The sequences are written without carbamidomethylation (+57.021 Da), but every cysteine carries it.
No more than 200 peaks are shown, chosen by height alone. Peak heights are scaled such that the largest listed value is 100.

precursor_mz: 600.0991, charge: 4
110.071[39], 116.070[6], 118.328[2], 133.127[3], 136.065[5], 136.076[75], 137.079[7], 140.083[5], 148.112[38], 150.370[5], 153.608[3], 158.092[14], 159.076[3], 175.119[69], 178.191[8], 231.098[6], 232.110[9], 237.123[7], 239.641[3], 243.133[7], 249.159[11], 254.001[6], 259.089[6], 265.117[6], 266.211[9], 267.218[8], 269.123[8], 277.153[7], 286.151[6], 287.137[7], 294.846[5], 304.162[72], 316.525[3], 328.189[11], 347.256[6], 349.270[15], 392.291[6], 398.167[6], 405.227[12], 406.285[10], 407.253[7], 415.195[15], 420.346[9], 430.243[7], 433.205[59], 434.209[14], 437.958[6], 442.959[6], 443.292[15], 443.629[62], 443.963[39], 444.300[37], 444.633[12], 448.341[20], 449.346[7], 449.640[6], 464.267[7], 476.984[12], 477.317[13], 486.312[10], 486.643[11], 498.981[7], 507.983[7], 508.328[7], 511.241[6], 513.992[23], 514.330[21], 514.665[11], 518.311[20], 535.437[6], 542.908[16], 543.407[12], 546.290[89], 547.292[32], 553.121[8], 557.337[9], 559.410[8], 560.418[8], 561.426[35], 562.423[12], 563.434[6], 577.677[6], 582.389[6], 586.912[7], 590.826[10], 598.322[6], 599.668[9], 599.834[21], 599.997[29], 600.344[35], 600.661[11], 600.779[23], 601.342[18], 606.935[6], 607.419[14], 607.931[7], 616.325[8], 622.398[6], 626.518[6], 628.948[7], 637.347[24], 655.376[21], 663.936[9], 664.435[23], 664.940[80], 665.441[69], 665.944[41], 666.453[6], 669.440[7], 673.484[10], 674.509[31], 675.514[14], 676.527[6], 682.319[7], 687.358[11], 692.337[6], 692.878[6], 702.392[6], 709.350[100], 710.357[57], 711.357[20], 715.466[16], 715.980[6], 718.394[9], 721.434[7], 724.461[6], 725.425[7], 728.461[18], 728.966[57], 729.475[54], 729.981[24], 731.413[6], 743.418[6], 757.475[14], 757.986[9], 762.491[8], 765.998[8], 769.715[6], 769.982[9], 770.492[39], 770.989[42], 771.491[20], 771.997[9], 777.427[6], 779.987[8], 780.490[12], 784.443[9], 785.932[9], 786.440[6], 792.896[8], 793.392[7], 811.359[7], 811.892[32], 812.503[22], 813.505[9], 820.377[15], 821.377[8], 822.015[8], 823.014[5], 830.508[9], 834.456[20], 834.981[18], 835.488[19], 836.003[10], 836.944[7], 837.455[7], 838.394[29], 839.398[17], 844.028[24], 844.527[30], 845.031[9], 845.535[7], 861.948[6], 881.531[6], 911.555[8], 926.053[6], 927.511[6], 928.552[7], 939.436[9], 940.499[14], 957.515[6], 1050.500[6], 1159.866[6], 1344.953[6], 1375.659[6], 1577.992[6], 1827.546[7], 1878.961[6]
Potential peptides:
1) [Dimethyl:2H(4)]-GTK[Dimethyl:2H(4)]VILHLK[Dimethyl:2H(4)]EDQTEYLEER: tentative, 40%
Ion assignments: 110.071 H immonium, 136.076 Y immonium, 137.079 Y immonium isotope, 158.092 y1-NH3+, 175.119 y1+, 286.151 y2-H2O+, 287.137 y2-NH3+, 304.162 y2+, 405.227 internal-K[Dimethyl:2H(4)]ED, 415.195 y3-H2O+, 433.205 y3+, 434.209 y3+ isotope, 477.317 internal-ILHL, 518.311 internal-LK[Dimethyl:2H(4)]ED, 546.290 y4+, 547.292 y4+ isotope, 563.434 b5+, 676.527 b6+, 709.350 y5+, 710.357 y5+ isotope, 711.357 y5+ 2nd isotope, 780.490 b13++, 792.896 y12++, 793.392 y12++ isotope, 820.377 y6-H2O+, 821.377 y6-H2O+ isotope, 838.394 y6+, 839.398 y6+ isotope, 939.436 y7+

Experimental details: Species sampled: Mus musculus. Conditions of this sample: strain: C57BL/6; material: primary cortical neurons (embryonic, 7 days in vitro); medium: neurobasal medium with B27; extract: N-terminal peptide enrichment (TAILS); fraction: fraction 2. The sample was digested using trypsin. These are HCD spectra acquired on LTQ Orbitrap.